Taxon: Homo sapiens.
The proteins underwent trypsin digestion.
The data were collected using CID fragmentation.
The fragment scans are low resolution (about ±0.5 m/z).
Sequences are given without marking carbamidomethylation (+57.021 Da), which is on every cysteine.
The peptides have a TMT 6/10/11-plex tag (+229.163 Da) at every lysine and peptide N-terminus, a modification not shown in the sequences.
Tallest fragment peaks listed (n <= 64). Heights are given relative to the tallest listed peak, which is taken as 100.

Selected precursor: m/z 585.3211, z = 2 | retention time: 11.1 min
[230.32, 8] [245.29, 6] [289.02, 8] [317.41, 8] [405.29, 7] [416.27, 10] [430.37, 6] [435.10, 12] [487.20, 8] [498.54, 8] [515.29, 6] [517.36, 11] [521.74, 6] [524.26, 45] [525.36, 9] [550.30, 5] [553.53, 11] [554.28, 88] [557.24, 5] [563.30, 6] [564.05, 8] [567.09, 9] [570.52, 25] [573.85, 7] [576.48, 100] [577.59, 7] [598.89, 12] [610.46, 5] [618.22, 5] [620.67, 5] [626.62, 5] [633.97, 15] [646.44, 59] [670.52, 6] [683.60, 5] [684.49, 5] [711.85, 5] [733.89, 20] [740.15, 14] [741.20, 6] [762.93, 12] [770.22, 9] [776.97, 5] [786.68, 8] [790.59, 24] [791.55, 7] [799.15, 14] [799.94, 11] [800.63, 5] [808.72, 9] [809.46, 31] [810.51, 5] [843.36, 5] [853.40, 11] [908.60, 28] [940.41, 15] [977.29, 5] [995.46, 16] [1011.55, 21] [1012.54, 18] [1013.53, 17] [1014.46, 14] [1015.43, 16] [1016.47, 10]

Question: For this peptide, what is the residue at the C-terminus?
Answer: Arginine [R].

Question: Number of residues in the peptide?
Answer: A total of 8 residues.

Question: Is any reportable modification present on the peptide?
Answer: None.

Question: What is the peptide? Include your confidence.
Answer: SLSEYVSR
Match confidence: high, 99%

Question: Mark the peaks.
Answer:
| m/z | ion |
|---|---|
| 576.48 | p-H2O++ |
| 646.44 | b4 |
| 524.26 | y4 |
| 809.46 | b5 |
| 908.60 | b6 |
| 995.46 | b7 |
| 740.15 | y6 |
| 853.40 | y7 |
| 517.36 | b3 |
| 525.36 | y4 iso1 |
| 741.20 | y6 iso1 |
| 430.37 | b2 |
| 810.51 | b5 iso1 |

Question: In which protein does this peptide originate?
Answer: Heat shock protein HSP 90-beta (HSP90AB1, P08238), residues 468 to 475.

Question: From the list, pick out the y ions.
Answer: y4, y6 and y7.

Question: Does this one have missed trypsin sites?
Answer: None present.